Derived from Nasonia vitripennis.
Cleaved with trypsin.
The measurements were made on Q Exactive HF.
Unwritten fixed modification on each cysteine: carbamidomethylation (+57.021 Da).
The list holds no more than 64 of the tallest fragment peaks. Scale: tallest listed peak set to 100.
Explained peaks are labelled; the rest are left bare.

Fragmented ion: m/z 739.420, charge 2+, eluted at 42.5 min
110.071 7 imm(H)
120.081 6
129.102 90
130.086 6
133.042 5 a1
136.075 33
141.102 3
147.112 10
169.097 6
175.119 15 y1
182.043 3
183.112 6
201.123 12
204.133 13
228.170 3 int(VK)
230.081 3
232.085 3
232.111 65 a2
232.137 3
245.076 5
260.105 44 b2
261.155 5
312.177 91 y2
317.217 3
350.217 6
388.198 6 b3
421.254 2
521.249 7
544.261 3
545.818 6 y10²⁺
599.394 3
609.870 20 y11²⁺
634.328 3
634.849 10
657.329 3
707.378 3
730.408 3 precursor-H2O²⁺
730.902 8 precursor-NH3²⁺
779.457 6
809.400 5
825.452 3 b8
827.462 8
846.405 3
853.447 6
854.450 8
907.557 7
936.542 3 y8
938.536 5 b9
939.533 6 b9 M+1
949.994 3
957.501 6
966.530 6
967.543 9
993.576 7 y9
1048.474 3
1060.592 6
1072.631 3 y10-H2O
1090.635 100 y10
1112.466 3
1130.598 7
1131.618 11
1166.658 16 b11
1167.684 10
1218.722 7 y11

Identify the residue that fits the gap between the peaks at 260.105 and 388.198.
The residue mass of lysine (K) is 128.095, which matches the gap of 128.093.

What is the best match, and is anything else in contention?
CVKPGGLLLIDHR (prob. 0.99)

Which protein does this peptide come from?
Glycine N-methyltransferase (A0A7M7G6U1), residues 180 to 192; number of other genes with the same peptide: 2.

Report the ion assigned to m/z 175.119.
Peak at m/z 175.119, assigned y1: the last residue (R), charge 1+.